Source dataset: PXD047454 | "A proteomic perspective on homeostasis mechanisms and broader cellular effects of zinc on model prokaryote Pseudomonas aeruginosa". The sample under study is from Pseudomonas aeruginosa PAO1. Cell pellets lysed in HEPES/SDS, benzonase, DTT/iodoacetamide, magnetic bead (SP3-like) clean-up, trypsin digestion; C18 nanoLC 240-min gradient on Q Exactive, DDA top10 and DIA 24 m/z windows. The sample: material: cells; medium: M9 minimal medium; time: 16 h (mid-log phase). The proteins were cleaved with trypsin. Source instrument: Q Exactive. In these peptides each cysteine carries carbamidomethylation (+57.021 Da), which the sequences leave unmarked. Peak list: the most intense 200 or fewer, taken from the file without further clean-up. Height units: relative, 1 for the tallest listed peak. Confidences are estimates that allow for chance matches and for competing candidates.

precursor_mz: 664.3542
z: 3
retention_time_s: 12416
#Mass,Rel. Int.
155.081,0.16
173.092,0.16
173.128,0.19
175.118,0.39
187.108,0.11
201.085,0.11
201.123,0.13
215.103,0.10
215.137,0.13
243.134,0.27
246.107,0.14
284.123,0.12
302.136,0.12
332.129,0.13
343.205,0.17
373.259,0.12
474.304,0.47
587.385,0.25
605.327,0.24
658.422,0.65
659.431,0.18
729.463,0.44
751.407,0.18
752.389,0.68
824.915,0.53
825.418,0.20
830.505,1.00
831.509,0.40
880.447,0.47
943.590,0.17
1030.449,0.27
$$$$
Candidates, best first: {"TGSLGDVMAESITAALTVVR": "90%"}
Chemical formula: C84H147N23O30S; Calculated monoisotopic mass: 1990.0405 Da; Measured neutral mass: 1990.041 Da; Order not shown by the fragments: T1-S3, L4-S11
Peak assignments: 830.505 = y8+, 658.422 = y6+, 474.304 = y4+, 729.463 = y7+, 831.509 = y8+ 13C, 175.118 = y1+, 1030.449 = b11-H2O+, 587.385 = y5+, 173.128 = int(SL-CO), 659.431 = y6+ 13C, 943.590 = y9+, 173.092 = int(TA), 155.081 = int(TA-H2O), 246.107 = b3+, 201.123 = int(SL), 332.129 = int(MAE), 215.137 = int(IT), 373.259 = y3+, 201.085 = int(AE), 187.108 = int(DV-CO), 215.103 = int(DV)